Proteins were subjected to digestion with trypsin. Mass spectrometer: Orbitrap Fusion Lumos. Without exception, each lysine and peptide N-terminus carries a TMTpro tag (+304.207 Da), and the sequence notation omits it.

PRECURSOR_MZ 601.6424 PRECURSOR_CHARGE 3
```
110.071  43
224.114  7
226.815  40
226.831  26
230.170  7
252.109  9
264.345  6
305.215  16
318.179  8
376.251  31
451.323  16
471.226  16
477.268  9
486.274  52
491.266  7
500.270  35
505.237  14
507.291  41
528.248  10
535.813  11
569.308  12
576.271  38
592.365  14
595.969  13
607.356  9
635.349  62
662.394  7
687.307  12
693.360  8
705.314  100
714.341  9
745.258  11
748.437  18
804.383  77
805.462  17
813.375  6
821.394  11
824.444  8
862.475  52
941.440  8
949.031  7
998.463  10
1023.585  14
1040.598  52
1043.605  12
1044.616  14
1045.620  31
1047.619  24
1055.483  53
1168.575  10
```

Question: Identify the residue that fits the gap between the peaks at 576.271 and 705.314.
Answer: The gap comes to 129.043. The residue that fits is glutamate (E), residue mass 129.043.

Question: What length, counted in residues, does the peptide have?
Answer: Length: 14 residues.

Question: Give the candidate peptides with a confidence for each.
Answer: AMQLGGHVEASNER
Confidence: near certain

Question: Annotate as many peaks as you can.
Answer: imm(H) = 110.071 | int(GGH) = 252.109 | cleaved tag = 305.215 | b1 = 376.251 | y8 2+ = 471.226 | b7-H2O 2+ = 491.266 | b7 2+ = 500.270 | y4 = 505.237 | b2 = 507.291 | y10 2+ = 528.248 | y5 = 576.271 | prec-NH3 3+ = 595.969 | a3 = 607.356 | b3 = 635.349 | y6-H2O = 687.307 | b11 2+ = 693.360 | y6 = 705.314 | y13 2+ = 714.341 | b4 = 748.437 | y7 = 804.383 | b5 = 805.462 | b6 = 862.475 | y8 = 941.440 | y9 = 998.463 | y10 = 1055.483 | y11 = 1168.575

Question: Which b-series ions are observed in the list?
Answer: b1, b2, b3, b4, b5, b6, b7 and b11.